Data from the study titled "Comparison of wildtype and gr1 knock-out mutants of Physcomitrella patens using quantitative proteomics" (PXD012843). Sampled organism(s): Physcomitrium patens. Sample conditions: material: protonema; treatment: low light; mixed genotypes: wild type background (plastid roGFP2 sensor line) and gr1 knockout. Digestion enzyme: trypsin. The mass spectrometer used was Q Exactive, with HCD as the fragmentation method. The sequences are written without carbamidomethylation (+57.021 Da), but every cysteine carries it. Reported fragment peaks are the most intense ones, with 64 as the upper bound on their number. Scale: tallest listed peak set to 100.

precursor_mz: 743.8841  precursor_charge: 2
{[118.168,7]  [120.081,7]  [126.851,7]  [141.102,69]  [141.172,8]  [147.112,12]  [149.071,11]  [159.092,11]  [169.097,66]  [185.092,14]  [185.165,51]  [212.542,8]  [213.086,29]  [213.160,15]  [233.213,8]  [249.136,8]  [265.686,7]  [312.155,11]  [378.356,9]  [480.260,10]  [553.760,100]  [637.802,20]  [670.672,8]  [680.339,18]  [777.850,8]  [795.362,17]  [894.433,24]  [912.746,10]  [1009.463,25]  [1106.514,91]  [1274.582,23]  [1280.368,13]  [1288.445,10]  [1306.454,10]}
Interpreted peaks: y1 at 147.112 | y3 at 480.260 | y5 at 680.339 | y6 at 795.362 | y7 at 894.433 | y8 at 1009.463 | y9 at 1106.514 | y9(2+) at 553.760 | y11 at 1274.582 | y11(2+) at 637.802 | b2 at 213.160 | a2 at 185.165 | internal-PA-CO at 141.102 | internal-PA at 169.097 | internal-PD-CO at 185.092 | internal-PD at 213.086 | internal-PDV at 312.155 | imm. F at 120.081 | imm. W at 159.092
Peptide call: IVPAPDVDAEFWK, probability 99%
Modified residues: none; Chemical formula: C71H103N15O20; Calculated monoisotopic mass: 1485.7504 Da; Error: +2.2 ppm; Share of listed intensity explained: 82%; Bond coverage: 8 of 12; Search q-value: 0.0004; Precursor neutral mass: 1485.754 Da; Residues whose order the peaks leave open: I1-V2, P3-A4, A9-E10, F11-W12